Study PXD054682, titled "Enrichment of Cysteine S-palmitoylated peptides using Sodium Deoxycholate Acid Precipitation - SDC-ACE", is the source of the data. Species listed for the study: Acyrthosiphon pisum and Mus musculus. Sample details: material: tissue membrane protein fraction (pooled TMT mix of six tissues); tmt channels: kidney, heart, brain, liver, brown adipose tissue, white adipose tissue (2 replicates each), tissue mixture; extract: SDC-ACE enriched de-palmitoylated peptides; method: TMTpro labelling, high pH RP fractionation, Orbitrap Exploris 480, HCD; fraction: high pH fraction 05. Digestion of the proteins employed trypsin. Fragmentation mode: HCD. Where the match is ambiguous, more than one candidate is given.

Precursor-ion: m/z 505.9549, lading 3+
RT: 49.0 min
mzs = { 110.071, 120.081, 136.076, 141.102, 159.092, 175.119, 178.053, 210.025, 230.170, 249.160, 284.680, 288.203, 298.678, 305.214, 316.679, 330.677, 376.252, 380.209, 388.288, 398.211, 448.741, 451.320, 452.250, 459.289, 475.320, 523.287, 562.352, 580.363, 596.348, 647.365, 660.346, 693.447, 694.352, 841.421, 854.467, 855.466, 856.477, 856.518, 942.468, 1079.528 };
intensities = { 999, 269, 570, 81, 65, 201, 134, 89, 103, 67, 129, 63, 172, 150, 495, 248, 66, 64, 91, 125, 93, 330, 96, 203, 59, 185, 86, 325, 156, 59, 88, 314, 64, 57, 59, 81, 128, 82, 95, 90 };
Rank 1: [TMTpro]-M[Oxidation]AHYLEK[TMTpro]
Confidence: 0.99
Mods: a TMTpro tag on the N-terminus, oxidation on M1 and a TMTpro tag on K7
Precursor mass error: +1.1 ppm
Intensity explained: 56%
Bonds covered: 6 of 6
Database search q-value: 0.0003
From protein: Carnitine O-acetyltransferase (Crat, P47934)
Location: 603-609
Observed mass: 1514.843 Da
Peaks accounted for:
110.071: imm. H
136.076: imm. Y
305.214: cleaved tag
330.677: b3^2
451.320: y1
452.250: b1
459.289: b2-CH4SO
523.287: b2
562.352: y2-H2O
580.363: y2
596.348: b3-CH4SO
660.346: b3
693.447: y3
856.518: y4